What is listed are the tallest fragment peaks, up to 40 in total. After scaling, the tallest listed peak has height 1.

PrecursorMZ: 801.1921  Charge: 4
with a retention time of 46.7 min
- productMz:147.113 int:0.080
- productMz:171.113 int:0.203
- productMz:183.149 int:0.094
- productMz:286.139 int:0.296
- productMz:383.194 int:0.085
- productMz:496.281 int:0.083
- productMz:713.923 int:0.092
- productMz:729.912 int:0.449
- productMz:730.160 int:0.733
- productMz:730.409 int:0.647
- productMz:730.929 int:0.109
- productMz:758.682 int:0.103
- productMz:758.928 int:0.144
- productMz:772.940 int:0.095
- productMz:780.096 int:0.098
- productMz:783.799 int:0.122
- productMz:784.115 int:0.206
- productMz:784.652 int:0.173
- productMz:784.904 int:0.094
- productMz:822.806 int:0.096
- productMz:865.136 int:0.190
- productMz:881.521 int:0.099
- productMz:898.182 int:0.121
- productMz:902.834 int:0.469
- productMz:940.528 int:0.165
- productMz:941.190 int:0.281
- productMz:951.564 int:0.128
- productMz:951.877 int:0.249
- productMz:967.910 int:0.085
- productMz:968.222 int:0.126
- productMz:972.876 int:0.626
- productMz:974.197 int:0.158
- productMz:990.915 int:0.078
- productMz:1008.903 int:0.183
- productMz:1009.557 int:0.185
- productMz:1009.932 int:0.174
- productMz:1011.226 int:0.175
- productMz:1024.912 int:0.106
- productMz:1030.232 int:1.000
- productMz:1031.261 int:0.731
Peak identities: 147.113: y1 +K | 865.136: y22+++ | 902.834: y23+++ +L | 940.528: y24+++ +L | 972.876: y25+++ +P | 729.912: y25++++ | 1011.226: y26+++ +D | 1030.232: y27+++ +G | 171.113: b2 +IG | 286.139: b3 +D | 383.194: b4 +P | 496.281: b5 +L | 730.160: y25++++ isotope | 730.409: y25++++ 2nd isotope
Shortlist:
  IGDPLLEDTRM(+15.99)GPLINRPHLERVLGFVK: 90%
Molecular formula: C143H237N41O40S
Bond coverage: 7 of 27
Protein: 4-trimethylaminobutyraldehyde dehydrogenase (ALDH9A1, P49189)
Protein positions: 317-344
Protein's organism: Homo sapiens

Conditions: The sample was taken from Homo sapiens. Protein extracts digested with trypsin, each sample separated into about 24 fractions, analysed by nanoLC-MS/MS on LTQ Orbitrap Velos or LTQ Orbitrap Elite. Proteolysis was carried out with trypsin. Fragmentation was carried out by HCD.